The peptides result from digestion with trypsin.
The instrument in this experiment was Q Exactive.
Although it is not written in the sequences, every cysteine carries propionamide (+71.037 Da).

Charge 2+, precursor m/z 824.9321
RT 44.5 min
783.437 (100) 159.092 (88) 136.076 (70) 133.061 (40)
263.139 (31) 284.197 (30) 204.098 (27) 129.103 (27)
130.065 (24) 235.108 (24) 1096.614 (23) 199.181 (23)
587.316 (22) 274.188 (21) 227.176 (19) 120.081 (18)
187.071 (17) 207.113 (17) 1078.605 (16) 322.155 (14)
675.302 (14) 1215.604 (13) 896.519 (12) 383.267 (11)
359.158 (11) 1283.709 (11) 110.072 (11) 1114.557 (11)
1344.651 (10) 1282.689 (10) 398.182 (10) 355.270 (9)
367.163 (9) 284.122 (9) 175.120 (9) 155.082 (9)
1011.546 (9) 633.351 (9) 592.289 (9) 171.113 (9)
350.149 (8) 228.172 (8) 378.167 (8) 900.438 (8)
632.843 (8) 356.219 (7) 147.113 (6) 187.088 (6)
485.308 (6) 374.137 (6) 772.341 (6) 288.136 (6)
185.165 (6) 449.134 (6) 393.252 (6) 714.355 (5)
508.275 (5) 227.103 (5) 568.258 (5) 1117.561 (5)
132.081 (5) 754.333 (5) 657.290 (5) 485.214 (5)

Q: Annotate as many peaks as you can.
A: {"133.06": "y1 +N", "204.10": "y2 +A", "367.16": "y3 +Y", "171.11": "b2 +LG", "284.20": "b3 +I", "383.27": "b4 +V", "1096.61": "b10", "1282.69": "b11 +W", "187.07": "y2-NH3", "1078.61": "b10-H2O", "632.84": "b11-H2O^2", "355.27": "a4", "398.18": "PWN internal", "485.21": "PWNS internal", "772.34": "PWNSTW internal", "136.08": "immonium Y", "159.09": "immonium W", "633.35": "b11-H2O^2 13C"}

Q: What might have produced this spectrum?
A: LGIVKPWNSTWYAN
Conf.: 0.99

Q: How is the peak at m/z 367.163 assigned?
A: Identity of m/z 367.163: y3 - the last 3 residues (YAN), charge 1+.